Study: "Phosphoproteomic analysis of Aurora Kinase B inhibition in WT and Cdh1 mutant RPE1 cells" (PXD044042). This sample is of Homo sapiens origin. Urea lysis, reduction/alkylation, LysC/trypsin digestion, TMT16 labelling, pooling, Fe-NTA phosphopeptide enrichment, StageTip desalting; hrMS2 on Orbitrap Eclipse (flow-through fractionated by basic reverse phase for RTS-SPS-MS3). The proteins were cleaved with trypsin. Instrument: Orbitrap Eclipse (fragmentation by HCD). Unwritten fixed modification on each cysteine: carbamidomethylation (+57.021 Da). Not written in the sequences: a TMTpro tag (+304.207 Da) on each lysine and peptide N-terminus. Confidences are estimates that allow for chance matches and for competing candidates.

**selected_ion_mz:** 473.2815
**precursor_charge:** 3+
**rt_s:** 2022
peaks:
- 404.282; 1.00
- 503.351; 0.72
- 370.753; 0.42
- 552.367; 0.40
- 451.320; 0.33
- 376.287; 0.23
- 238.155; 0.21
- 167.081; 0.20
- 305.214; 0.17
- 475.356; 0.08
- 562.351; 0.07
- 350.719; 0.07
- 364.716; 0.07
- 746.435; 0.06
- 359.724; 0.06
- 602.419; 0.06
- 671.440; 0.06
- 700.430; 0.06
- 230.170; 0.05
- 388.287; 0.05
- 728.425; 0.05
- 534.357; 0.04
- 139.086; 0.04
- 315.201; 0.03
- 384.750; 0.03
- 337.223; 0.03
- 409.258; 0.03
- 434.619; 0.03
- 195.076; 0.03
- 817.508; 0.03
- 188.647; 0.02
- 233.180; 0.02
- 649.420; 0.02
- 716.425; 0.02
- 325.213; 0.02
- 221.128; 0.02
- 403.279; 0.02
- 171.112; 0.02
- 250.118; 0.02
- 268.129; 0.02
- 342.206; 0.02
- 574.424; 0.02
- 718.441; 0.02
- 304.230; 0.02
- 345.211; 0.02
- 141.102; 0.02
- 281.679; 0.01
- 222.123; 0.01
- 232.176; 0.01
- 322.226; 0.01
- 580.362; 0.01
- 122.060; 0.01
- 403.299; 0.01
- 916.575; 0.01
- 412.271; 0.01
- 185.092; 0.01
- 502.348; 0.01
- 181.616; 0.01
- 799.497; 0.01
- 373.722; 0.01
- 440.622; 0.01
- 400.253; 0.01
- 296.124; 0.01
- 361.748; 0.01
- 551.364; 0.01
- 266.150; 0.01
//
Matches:
1) VVVS[Phospho]PTK, probability 99%
Modifications: phosphorylation on S4
Calculated monoisotopic mass: 1416.8239 Da
Bonds covered: 6 of 6
Source protein: Nucleolin (NCL, P19338)
Species: Homo sapiens
Neutral mass: 1416.823 Da
Peak labels:
- y1, 451.320
- y2, 552.367
- y3, 649.420
- y3²⁺, 325.213
- b1, 404.282
- b2, 503.351
- b3, 602.419
- y2-H2O, 534.357
- y4-H3PO4, 718.441
- y4-H3PO4²⁺, 359.724
- y5-H3PO4, 817.508
- y5-H3PO4²⁺, 409.258
- y6-H3PO4, 916.575
- b4-H3PO4, 671.440
- a1, 376.287
- a2, 475.356
- a3, 574.424
- p-H3PO4³⁺, 440.622
- cleaved tag, 305.214